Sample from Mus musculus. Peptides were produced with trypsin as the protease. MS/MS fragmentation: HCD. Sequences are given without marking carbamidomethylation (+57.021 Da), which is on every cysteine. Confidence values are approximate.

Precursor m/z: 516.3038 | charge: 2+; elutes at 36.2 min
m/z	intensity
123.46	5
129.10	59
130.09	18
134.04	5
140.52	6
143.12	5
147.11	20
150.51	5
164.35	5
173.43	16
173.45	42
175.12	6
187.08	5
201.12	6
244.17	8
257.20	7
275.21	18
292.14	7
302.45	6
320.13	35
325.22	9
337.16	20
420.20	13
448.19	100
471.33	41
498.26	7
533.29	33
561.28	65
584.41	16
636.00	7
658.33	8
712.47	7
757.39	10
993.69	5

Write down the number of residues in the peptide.
A total of 9 residues.

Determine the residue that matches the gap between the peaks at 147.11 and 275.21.
With a residue mass of 128.09, lysine (K) matches the gap of 128.10.

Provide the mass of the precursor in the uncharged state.
1030.593 Da, i.e. (m/z − 1.00728) × 2.

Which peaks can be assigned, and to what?
mz,ion
147.11,y1 +K
275.21,y2 +K
471.33,y4 +PV
584.41,y5 +I
712.47,y6 +Q
320.13,b3 +[Gln->pyro-Glu]-QAH
448.19,b4 +Q
561.28,b5 +I
658.33,b6 +P
757.39,b7 +V
129.10,y1-H2O
130.09,y1-NH3
257.20,y2-H2O
292.14,a3
420.20,a4
533.29,a5
325.22,internal-PVK
337.16,internal-AHQ

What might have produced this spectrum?
[Gln->pyro-Glu]-QAHQIPVKK, near certain

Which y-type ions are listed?
y1, y2, y4, y5 and y6.

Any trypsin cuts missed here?
The number of missed sites is 1: after K8.